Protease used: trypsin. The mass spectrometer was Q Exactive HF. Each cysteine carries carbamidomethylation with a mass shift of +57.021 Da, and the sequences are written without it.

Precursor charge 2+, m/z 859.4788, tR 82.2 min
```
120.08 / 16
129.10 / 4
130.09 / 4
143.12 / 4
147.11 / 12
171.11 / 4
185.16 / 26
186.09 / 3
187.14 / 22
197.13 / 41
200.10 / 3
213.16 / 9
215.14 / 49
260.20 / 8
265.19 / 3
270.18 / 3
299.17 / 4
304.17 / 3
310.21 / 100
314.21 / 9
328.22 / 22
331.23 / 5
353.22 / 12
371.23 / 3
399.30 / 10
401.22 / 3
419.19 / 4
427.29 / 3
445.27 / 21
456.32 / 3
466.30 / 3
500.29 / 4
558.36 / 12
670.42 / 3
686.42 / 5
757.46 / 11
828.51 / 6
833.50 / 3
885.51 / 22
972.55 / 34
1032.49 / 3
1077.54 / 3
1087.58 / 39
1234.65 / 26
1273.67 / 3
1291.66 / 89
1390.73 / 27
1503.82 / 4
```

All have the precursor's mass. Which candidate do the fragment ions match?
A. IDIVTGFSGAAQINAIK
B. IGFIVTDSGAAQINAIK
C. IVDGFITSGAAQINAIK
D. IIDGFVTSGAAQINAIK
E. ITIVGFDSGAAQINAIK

Choice E (ITIVGFDSGAAQINAIK). Series b and y, matched ions: 11 for A, 13 for B, 12 for C, 11 for D and 18 for E.

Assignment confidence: confident
Fragment ions:
120.08 → immonium F
129.10 → y(1)-H2O+
130.09 → y(1)-NH3+
147.11 → y(1)+
185.16 → IV-CO internal
186.09 → NA internal
187.14 → a(2)+
197.13 → b(2)-H2O+
200.10 → AQ internal
213.16 → IV internal
215.14 → b(2)+
260.20 → y(2)+
270.18 → IVG internal
299.17 → INA internal
304.17 → VGF internal
310.21 → b(3)-H2O+
314.21 → y(3)-NH3+
328.22 → b(3)+
331.23 → y(3)+
371.23 → TIVG internal
399.30 → a(4)+
427.29 → b(4)+
445.27 → y(4)+
466.30 → b(5)-H2O+
558.36 → y(5)+
686.42 → y(6)+
757.46 → y(7)+
885.51 → y(9)+
972.55 → y(10)+
1087.58 → y(11)+
1234.65 → y(12)+
1273.67 → b(13)+
1291.66 → y(13)+
1390.73 → y(14)+
1503.82 → y(15)+